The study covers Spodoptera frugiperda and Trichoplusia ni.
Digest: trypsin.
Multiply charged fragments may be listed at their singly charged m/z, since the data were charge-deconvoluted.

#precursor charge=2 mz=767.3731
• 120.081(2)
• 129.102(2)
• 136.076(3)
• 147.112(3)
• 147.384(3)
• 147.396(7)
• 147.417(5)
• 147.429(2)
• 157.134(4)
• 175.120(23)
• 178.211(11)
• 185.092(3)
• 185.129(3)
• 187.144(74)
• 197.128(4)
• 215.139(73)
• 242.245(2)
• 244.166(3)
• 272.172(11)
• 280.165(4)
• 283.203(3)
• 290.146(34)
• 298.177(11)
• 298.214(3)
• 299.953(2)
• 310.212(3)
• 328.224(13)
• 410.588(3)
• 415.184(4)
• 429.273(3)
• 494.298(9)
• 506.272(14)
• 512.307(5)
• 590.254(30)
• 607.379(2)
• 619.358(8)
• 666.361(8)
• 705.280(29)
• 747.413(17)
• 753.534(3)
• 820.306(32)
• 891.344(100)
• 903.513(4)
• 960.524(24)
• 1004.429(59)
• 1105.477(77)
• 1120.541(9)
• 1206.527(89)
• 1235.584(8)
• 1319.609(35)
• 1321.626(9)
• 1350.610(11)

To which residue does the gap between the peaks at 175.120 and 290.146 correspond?
Measured gap 115.026 versus residue mass 115.027: a match to aspartate (D).

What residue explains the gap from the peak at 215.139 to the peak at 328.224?
The gap amounts to 113.085; the matching residue is leucine or isoleucine (L/I) at residue mass 113.084.

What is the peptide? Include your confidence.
{"TLLTTLADDNADDR": "confident, 99%"}

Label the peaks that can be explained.
157.134 = LA-CO internal, 175.120 = y1, 185.129 = LA internal, 187.144 = a2, 197.128 = b2-H2O, 215.139 = b2, 290.146 = y2, 310.212 = b3-H2O, 328.224 = b3, 415.184 = LADD internal, 429.273 = b4, 512.307 = b5-H2O, 590.254 = y5, 705.280 = y6, 820.306 = y7, 891.344 = y8, 1004.429 = y9, 1105.477 = y10, 1206.527 = y11, 1319.609 = y12

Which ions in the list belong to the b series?
b2, b3 and b4.